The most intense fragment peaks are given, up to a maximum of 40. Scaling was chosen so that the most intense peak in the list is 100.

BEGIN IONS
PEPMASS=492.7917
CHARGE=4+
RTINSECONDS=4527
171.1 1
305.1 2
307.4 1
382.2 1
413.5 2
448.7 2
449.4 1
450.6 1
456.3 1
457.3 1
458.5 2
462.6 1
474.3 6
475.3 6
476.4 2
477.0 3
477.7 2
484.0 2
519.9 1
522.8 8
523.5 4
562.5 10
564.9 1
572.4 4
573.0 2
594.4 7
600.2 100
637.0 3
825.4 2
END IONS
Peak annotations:
| m/z | ion |
|---|---|
| 522.8 | y9++ |
| 572.4 | y10++ |
| 637.0 | y11++ |
| 562.5 | y15+++ |
| 600.2 | y16+++ |
Interpretation: GIIKVGQEVEIVGIKETR, 90%
Modified residues: none
Elemental formula: C87H154N24O27
Share of listed intensity explained: 69%
Bonds covered: 5 of 17

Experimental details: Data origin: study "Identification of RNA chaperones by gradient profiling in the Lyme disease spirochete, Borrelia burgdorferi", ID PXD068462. The biological source of the sample is Borreliella burgdorferi. Sample details: run type: fraction series; strain: B31-5A4; material: cell lysate; medium: BSK-II medium; extract: glycerol gradient 10-40% fraction; fraction: fraction 5. Protease: trypsin. Fragmentation by CID; spectra measured on LTQ Orbitrap Velos. Fragment masses are of low resolution, good to about 0.5 m/z.